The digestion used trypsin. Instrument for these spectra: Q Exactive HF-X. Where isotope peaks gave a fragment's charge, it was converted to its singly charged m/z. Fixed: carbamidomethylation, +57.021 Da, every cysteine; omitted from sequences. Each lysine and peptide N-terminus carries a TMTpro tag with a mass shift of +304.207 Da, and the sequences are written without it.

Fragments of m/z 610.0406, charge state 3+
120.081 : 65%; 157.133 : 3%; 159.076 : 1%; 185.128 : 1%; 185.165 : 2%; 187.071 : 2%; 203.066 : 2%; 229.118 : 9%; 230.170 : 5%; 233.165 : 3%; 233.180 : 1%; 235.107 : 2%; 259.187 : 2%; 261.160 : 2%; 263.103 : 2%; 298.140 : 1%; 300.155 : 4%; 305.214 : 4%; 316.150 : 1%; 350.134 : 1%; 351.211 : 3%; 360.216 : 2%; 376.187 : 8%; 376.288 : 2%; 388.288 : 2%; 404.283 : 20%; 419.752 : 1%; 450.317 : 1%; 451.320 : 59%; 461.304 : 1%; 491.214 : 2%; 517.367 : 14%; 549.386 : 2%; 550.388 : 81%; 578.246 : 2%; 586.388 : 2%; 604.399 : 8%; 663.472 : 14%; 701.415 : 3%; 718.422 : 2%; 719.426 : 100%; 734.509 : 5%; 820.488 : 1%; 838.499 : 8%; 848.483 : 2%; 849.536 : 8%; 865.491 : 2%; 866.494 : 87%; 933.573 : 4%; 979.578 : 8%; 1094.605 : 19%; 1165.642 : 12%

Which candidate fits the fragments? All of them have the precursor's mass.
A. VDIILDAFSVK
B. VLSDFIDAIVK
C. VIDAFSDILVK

(B)

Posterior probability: 99%
What each peak is:
mz,ion
451.320,y1
550.388,y2
663.472,y3
734.509,y4
849.536,y5
404.283,b1
517.367,b2
604.399,b3
719.426,b4
866.494,b5
979.578,b6
1094.605,b7
1165.642,b8
586.388,b3-H2O
701.415,b4-H2O
848.483,b5-H2O
376.288,a1
838.499,a5
157.133,internal-AI-CO
159.076,internal-DA-CO
185.128,internal-AI
187.071,internal-DA
203.066,internal-SD
229.118,internal-ID
233.165,internal-FI-CO
235.107,internal-DF-CO
261.160,internal-FI
263.103,internal-DF
298.140,internal-LSD-H2O
300.155,internal-IDA
316.150,internal-LSD
350.134,internal-SDF
376.187,internal-DFI
491.214,internal-DFID
120.081,imm(F)
305.214,tag ion